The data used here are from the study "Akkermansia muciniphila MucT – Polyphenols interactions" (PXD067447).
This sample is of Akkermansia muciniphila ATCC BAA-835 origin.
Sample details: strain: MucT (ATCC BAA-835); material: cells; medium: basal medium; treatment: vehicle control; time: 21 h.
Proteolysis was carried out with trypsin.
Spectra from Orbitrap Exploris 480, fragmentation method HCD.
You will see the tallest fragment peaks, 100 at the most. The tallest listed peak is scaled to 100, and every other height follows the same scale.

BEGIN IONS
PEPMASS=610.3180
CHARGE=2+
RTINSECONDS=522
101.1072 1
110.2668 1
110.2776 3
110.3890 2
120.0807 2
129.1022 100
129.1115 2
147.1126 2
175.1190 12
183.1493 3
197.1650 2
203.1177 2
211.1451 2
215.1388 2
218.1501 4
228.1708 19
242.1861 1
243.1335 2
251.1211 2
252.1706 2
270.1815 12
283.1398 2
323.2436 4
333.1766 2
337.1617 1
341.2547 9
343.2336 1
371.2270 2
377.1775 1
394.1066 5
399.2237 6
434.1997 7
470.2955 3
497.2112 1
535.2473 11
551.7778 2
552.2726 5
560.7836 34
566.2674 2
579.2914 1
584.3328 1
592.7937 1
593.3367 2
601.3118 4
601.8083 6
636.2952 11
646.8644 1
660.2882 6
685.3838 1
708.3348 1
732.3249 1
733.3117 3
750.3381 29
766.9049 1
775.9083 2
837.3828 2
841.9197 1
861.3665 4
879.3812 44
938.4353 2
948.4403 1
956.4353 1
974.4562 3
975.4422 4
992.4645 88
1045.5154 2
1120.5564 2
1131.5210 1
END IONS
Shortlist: {"VKLENTTGSDR": "99%"}
Formula: C49H86N16O20 | Error: +0.8 ppm | Explained intensity: 64% | Bonds covered: 9 of 10 | From protein: Uncharacterized protein (Amuc_1169, B2URA9) | Neutral mass: 1218.621 Da | Order not shown by the fragments: S9-D10
Peak annotations: 101.1072 imm K, 175.1190 y1, 211.1451 b2-17, 215.1388 internal-LE-28, 228.1708 b2, 242.1861 internal-KL, 243.1335 internal-LE, 323.2436 b3-18, 341.2547 b3, 371.2270 internal-KLE, 377.1775 y3, 434.1997 y4, 470.2955 b4, 535.2473 y5, 551.7778 y10-18^2, 552.2726 y10-17^2, 560.7836 y10^2, 601.3118 precursor-18^2, 601.8083 precursor-17^2, 636.2952 y6, 685.3838 b6, 732.3249 y7-18, 733.3117 y7-17, 750.3381 y7, 861.3665 y8-18, 879.3812 y8, 974.4562 y9-18, 975.4422 y9-17, 992.4645 y9, 1045.5154 b10, 1120.5564 y10